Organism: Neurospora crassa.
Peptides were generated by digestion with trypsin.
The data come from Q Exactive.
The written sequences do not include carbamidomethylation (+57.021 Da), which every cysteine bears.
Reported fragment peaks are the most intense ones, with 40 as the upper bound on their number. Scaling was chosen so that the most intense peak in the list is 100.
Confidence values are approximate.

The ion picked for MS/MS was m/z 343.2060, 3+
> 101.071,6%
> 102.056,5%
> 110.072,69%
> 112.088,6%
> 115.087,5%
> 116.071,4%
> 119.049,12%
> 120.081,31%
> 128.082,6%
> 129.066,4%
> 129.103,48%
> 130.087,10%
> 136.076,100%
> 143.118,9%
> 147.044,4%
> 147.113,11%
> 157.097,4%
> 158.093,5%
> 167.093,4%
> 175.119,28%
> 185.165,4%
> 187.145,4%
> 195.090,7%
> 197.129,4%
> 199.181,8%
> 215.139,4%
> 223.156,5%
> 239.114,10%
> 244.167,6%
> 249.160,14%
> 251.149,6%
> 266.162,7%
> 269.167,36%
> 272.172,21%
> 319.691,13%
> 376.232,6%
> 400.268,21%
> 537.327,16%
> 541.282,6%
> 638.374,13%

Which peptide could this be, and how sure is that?
YILTHKPR
Estimated probability: 99%
Close rivals: none close

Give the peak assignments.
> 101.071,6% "?"
> 102.056,5% "?"
> 110.072,69% "imm H"
> 112.088,6% "imm R-NH3"
> 115.087,5% "?"
> 116.071,4% "?"
> 119.049,12% "?"
> 120.081,31% "?"
> 128.082,6% "?"
> 129.066,4% "?"
> 129.103,48% "?"
> 130.087,10% "?"
> 136.076,100% "imm Y"
> 143.118,9% "?"
> 147.044,4% "?"
> 147.113,11% "?"
> 157.097,4% "?"
> 158.093,5% "y1-NH3"
> 167.093,4% "?"
> 175.119,28% "y1"
> 185.165,4% "?"
> 187.145,4% "LT-CO internal"
> 195.090,7% "?"
> 197.129,4% "LT-H2O internal"
> 199.181,8% "?"
> 215.139,4% "LT internal"
> 223.156,5% "?"
> 239.114,10% "TH internal"
> 244.167,6% "?"
> 249.160,14% "a2"
> 251.149,6% "?"
> 266.162,7% "HK internal"
> 269.167,36% "y4++"
> 272.172,21% "y2"
> 319.691,13% "y5++"
> 376.232,6% "y6++"
> 400.268,21% "y3"
> 537.327,16% "y4"
> 541.282,6% "?"
> 638.374,13% "y5"

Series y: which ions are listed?
y1, y2, y3, y4, y5 and y6.

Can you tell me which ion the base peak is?
At m/z 136.076 the ion is imm Y, which denotes the immonium ion of tyrosine.

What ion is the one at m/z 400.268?
At m/z 400.268 the ion is y3, which denotes the last 3 residues (KPR), charge 1+.

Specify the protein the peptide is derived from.
Nif-specific regulatory protein (NCU01599, F5HHR7), residues 311 to 318.